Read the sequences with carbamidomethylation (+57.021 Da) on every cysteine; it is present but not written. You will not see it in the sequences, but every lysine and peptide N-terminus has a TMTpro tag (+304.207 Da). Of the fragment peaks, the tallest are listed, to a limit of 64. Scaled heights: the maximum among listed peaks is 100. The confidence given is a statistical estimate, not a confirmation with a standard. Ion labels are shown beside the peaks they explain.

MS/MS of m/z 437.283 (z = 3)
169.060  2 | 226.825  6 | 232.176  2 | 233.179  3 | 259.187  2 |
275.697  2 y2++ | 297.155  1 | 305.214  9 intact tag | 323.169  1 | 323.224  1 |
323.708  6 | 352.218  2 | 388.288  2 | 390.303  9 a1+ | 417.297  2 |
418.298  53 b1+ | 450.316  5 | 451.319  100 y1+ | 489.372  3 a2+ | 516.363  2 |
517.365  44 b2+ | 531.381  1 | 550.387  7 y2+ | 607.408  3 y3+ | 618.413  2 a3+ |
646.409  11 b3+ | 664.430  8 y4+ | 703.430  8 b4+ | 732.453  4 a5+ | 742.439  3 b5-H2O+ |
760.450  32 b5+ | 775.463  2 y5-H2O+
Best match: LVEGGVK 0.65 / IVEGGVK 0.35
I/L variants: identical fragment masses.

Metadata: The protein sample was treated with trypsin for digestion. Instrument of acquisition: Orbitrap Fusion Lumos.